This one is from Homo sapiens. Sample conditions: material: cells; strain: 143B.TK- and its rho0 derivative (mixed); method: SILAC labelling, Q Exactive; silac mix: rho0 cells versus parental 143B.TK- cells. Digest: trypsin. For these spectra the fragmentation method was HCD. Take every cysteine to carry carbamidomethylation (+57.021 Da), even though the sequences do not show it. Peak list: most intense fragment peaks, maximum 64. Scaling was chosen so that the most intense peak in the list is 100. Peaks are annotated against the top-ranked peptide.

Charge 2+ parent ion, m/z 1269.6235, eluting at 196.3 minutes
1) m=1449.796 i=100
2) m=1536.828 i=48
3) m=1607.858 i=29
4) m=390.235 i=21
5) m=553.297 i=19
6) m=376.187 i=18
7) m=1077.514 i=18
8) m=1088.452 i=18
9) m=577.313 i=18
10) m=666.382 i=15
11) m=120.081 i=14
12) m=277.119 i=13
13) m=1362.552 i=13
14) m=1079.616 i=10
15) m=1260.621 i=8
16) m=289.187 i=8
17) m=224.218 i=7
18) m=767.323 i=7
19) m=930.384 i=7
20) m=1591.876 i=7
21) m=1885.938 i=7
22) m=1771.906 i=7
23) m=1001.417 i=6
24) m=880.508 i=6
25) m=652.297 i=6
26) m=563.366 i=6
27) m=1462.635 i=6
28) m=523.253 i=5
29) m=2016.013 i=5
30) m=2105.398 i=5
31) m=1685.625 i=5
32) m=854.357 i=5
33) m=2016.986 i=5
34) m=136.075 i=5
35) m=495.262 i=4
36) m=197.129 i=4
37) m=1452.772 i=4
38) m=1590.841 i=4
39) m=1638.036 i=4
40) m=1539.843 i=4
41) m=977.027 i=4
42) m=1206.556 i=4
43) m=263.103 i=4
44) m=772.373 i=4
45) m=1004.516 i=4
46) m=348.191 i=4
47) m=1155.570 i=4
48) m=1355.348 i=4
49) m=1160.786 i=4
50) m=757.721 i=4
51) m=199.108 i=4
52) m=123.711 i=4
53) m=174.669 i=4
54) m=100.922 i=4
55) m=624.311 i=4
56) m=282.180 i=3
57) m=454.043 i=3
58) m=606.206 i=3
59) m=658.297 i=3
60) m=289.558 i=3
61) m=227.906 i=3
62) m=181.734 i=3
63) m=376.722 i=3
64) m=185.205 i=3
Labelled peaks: immonium F (120.08); immonium Y (136.08); PT internal (199.11); b2 (263.10); FE internal (277.12); y3 (289.19); a3 (348.19); b3 (376.19); y4 (390.24); a4 (495.26); b4 (523.25); y5 (553.30); b5 (652.30); y6 (666.38); b6 (767.32); y8 (880.51); b7 (930.38); b8 (1001.42); y10 (1079.62); b9 (1088.45); p-17^2 (1260.62); y14 (1449.80); y15 (1536.83); y16-17 (1590.84); y16 (1607.86); y18 (1885.94)
Peptide: FDIFEDYASPTTAAQTLLYTAAK with an M+1 precursor
P(correct): 90%
Modified residues: none | Backbone bonds with an ion: 14 of 22 | Observed mass: 2537.232 Da (M+1 peak) | Order not fixed by the main ion series: F1-D2, P10-A13, A14-Q15, T16-L17, A21-K23